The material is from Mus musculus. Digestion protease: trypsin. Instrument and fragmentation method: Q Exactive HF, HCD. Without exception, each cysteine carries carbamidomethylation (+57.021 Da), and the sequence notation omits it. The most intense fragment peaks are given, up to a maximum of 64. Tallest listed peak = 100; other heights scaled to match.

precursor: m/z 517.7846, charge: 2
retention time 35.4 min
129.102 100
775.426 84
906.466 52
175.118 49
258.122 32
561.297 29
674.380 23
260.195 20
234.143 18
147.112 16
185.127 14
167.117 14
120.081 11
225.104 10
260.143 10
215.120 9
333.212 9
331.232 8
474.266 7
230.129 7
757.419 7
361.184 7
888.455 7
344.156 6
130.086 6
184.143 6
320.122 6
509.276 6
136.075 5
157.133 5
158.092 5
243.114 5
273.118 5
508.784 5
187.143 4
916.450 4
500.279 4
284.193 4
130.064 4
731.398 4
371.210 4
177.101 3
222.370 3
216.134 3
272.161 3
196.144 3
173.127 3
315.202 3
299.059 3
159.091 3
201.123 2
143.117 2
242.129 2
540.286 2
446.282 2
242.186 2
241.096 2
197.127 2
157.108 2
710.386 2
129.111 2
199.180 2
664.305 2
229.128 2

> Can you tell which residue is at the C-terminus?
Residue: arginine (R).

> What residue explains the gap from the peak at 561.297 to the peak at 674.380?
For a gap of 113.083, the match is leucine or isoleucine (L/I), with residue mass 113.084.

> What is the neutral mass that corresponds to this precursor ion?
Computed: 1033.555 Da. Method: (m/z − 1.00728) × 2.

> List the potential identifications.
KMTLSLADR
Estimated confidence: 0.99

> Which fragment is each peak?
129.111 = imm(R); 157.108 = y1-H2O; 157.133 = int LA-CO; 158.092 = y1-NH3; 173.127 = int LS-CO; 175.118 = y1; 185.127 = int LA; 201.123 = int LS; 229.128 = b4-NH3^2; 242.129 = b2-H2O; 243.114 = b2-NH3; 260.143 = b2; 273.118 = y2-NH3; 344.156 = y3-NH3; 361.184 = b3; 474.266 = b4; 508.784 = prec-H2O^2; 509.276 = prec-NH3^2; 561.297 = b5; 674.380 = b6; 757.419 = y7-H2O; 775.426 = y7; 888.455 = y8-H2O; 906.466 = y8